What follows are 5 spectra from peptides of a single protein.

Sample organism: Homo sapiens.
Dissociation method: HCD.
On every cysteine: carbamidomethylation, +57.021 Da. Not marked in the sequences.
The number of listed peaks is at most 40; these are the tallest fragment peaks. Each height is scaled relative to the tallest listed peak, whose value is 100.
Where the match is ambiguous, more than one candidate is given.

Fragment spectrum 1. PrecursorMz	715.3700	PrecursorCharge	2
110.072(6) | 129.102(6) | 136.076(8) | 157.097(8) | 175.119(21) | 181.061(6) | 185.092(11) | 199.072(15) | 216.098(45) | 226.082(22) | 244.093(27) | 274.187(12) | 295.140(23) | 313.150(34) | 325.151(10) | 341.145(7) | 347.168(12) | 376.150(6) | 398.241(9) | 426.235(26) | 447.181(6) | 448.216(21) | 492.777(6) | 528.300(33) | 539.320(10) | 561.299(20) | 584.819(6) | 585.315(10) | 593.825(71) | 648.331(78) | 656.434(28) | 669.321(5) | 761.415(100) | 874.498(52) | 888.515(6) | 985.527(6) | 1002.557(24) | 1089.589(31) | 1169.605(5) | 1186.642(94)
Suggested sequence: NEPSQILSLTGDR
Estimated confidence: near certain, 99%
Fragment ions: int(PS-CO) 157.10, y1 175.12, int(PS) 185.09, a2 216.10, b2-H2O 226.08, b2 244.09, a3 313.15, b3 341.15, y3 347.17, int(PSQI) 426.24, y4 448.22, y9-H2O²⁺ 492.78, int(PSQIL) 539.32, y5 561.30, y11-H2O²⁺ 584.82, y11-NH3²⁺ 585.32, y11²⁺ 593.83, y6 648.33, b6 669.32, y7 761.42, y8 874.50, y9-NH3 985.53, y9 1002.56, y10 1089.59, y11-NH3 1169.61, y11 1186.64

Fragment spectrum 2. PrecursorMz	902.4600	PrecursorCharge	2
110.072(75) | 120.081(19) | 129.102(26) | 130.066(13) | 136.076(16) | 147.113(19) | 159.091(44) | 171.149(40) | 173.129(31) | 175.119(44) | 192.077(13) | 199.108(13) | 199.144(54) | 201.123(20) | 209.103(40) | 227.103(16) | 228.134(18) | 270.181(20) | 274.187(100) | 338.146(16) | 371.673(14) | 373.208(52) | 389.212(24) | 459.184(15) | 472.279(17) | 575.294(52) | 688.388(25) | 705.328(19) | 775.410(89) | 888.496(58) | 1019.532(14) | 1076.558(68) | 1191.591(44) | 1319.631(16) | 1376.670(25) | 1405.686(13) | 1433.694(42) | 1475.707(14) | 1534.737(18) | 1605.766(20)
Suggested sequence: VVATGGQDGMLSIWDVR
Estimated confidence: near certain, 99%
Fragment ions: imm W 159.09, a2 171.15, int(LS-CO) 173.13, y1 175.12, b2 199.14, int(LS) 201.12, b3 270.18, y2 274.19, y3 389.21, y4 575.29, y5 688.39, y6 775.41, y7 888.50, y8 1019.53, y9 1076.56, y10 1191.59, y11 1319.63, y12 1376.67, y13 1433.69, y14 1534.74, y15 1605.77

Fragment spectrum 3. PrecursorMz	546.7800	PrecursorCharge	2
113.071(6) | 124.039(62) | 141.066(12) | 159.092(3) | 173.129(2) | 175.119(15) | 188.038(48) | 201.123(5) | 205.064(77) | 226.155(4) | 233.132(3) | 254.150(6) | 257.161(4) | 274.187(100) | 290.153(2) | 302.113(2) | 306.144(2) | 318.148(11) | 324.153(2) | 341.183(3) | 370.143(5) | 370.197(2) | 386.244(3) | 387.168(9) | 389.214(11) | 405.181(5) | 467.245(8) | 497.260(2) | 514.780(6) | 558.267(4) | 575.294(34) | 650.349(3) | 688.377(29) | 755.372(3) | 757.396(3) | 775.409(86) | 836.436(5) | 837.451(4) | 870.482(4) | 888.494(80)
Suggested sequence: GM[Oxidation]LSIWDVR
Estimated confidence: near certain, 99%
Fragment ions: b2-CH4SO 141.07, imm W 159.09, int(LS-CO) 173.13, y1 175.12, int(LS) 201.12, b2 205.06, b3-CH4SO 254.15, y2-NH3 257.16, y2 274.19, a3 290.15, int(WD) 302.11, b3 318.15, b4-CH4SO 341.18, b4-H2O 387.17, y3 389.21, b4 405.18, p-CH4SO²⁺ 514.78, y4-NH3 558.27, y4 575.29, y5 688.38, b7-CH4SO 755.37, y6-H2O 757.40, y6 775.41, y7-H2O 870.48, y7 888.49

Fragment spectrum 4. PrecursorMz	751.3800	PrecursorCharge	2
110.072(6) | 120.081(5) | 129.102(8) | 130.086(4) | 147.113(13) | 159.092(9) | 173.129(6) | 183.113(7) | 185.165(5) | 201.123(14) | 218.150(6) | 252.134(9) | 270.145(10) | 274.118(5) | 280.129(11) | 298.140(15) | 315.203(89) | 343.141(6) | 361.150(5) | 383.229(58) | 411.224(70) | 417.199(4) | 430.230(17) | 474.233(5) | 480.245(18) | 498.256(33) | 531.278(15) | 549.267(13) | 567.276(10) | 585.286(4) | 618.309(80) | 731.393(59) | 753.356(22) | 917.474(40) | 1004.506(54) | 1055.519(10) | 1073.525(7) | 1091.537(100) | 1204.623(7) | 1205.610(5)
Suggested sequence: [Gln->pyro-Glu]-QSVISSWLSTDPAK
Estimated confidence: near certain, 99%
Fragment ions: y1-H2O 129.10, y1-NH3 130.09, y1 147.11, imm W 159.09, y2-NH3 201.12, y2 218.15, a3 270.15, int(SW) 274.12, b3-H2O 280.13, b3 298.14, y3 315.20, int(SSW-H2O) 343.14, int(SSW) 361.15, a4 383.23, b4 411.22, int(LSTD) 417.20, y4 430.23, int(ISSW) 474.23, b5-H2O 480.25, b5 498.26, y5 531.28, b6-H2O 567.28, b6 585.29, y6 618.31, y7 731.39, b7-H2O 753.36, y8 917.47, y9 1004.51, y10-H2O 1073.53, y10 1091.54, y11 1204.62

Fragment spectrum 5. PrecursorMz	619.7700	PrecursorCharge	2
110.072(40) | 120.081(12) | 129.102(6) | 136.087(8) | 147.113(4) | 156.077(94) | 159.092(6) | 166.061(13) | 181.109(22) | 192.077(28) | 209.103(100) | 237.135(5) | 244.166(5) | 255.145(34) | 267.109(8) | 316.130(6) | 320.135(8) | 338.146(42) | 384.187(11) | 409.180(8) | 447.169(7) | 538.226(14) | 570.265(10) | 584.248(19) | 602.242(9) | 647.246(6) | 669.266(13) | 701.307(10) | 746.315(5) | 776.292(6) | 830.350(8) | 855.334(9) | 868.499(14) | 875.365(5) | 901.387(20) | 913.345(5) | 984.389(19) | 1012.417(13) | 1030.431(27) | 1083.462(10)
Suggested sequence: AHEAEMWEVH
Estimated confidence: near certain, 99%
Fragment ions: imm H 110.07, y1 156.08, imm W 159.09, a2 181.11, b2 209.10, y2-H2O 237.14, y2 255.15, int(HE) 267.11, int(WE) 316.13, b3-H2O 320.14, b3 338.15, y3 384.19, b4 409.18, int(EMW) 447.17, b5 538.23, y4 570.27, y9²⁺ 584.25, b6 669.27, y5 701.31, y6 830.35, y7 901.39, b8 984.39, y8-H2O 1012.42, y8 1030.43, b9 1083.46

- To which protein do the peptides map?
  Nucleoporin Nup43 (NUP43, Q8NFH3).

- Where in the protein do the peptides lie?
  NEPSQILSLTGDR (205-217), VVATGGQDGMLSIWDVR (232-248), GMLSIWDVR (240-248), AHEAEMWEVH (259-268), QSVISSWLSTDPAK (324-337).

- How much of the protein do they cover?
  Out of 380 residues, 54; that is 14%.